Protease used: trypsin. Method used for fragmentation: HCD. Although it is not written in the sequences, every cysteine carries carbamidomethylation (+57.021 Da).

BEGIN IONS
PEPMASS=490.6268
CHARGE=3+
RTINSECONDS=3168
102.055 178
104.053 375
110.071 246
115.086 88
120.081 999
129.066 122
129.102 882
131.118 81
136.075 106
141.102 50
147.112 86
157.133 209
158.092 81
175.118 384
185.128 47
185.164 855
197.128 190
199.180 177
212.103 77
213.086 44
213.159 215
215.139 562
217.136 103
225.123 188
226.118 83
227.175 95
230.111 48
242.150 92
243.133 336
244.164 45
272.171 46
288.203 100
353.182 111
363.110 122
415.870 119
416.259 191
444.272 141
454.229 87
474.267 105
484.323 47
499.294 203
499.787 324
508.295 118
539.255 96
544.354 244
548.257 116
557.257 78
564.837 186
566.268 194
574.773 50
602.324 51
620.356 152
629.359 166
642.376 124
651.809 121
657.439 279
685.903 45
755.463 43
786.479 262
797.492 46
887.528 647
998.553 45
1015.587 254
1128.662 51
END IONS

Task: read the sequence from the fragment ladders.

The neutral mass of the precursor (m/z 490.6268, 3+) is 1468.859 Da.

For the y series, read from the C-terminus and start from water plus a proton (19.018):
y1 175.118: +156.100 = R
y2 288.203: +113.085 = L/I
y3 416.259: +128.056 = Q
y4 544.354: +128.095 = K
y5 657.439: +113.085 = L/I
y6 786.479: +129.040 = E
y7 887.528: +101.049 = T
y8 1015.587: +128.059 = Q
y9 1128.662: +113.075 = L/I
How far from the last y ion to MH+? 341.20 = a gap that this step does not resolve

These steps get as far as [341.20 Da]LQTELKQLR, leaving the gaps open. I and L are not distinguished.

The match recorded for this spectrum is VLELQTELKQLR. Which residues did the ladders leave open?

VLE accounts for the 341.20 gap (calc. 341.195).
Calculated mass 1468.861 Da; observed 1468.859 Da.

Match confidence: 99%
Fragment assignments: 185.164 (a2), 887.528 (y7), 215.139 (internal LE-CO), 175.118 (y1), 243.133 (internal LE), 499.787 (y8-NH3++), 657.439 (y5), 786.479 (y6), 1015.587 (y8), 544.354 (y4), 213.159 (b2), 499.294 (y8-H2O++), 416.259 (y3), 225.123 (internal LE-H2O), 564.837 (y9++), 102.055 (imm E), 629.359 (y10++), 620.356 (y10-H2O++), 444.272 (y7++), 508.295 (y8++), 288.203 (y2), 242.150 (internal LQ), 158.092 (y1-NH3), 212.103 (internal QT-H2O), 1128.662 (y9), 230.111 (internal QT), 998.553 (y8-NH3), 685.903 (y11++)